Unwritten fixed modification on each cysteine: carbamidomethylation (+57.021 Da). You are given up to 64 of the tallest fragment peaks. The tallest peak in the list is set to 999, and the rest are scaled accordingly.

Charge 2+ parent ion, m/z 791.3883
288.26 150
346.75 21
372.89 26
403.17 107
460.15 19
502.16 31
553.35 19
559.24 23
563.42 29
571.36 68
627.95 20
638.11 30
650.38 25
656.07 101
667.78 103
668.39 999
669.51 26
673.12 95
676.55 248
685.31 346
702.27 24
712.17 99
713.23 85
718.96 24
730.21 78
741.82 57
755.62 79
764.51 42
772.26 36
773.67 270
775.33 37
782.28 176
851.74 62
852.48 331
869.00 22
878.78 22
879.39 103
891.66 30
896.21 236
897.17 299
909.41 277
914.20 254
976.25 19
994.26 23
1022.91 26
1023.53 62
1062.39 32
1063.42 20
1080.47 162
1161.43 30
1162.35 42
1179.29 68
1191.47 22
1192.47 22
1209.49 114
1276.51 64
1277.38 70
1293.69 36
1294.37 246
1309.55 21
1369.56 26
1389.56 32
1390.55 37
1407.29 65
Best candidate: VLCEGNGPSPPADLR
Conf.: 0.99
Competing matches: none in contention
Modified residues: only the fixed ones
Chemical formula: C66H108N20O23S
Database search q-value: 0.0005
Organism: Oryza sativa
Observed mass: 1580.762 Da
Stretches of unproven order: P8-S9, P11-A12, L14-R15
Labelled peaks: 288.26 -> y2, 403.17 -> y3, 502.16 -> b4, 553.35 -> y5-H2O, 559.24 -> b5, 571.36 -> y5, 650.38 -> y6-H2O, 656.07 -> b6-NH3, 668.39 -> y6, 669.51 -> y6 13C, 673.12 -> b6, 685.31 -> y13^2, 702.27 -> a7, 712.17 -> b7-H2O, 730.21 -> b7, 741.82 -> y14^2, 782.28 -> prec-H2O^2, 852.48 -> y8, 896.21 -> b9-H2O, 897.17 -> b9-NH3, 909.41 -> y9, 914.20 -> b9, 994.26 -> b10-NH3, 1023.53 -> y10, 1062.39 -> y11-H2O, 1080.47 -> y11, 1161.43 -> b12-H2O, 1162.35 -> b12-NH3, 1179.29 -> b12, 1191.47 -> y12-H2O, 1209.49 -> y12, 1276.51 -> b13-H2O, 1277.38 -> b13-NH3, 1294.37 -> b13, 1369.56 -> y13, 1389.56 -> b14-H2O, 1390.55 -> b14-NH3

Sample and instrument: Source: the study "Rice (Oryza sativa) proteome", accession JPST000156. This one is from Oryza sativa. Sample conditions: material: undifferentiated cultured cells; extract: tryptic digest; fraction: SCX fraction 2. Proteins were subjected to digestion with trypsin. Acquisition was done on LTQ Orbitrap. Fragments were measured at unit resolution, so match them within 0.5 m/z.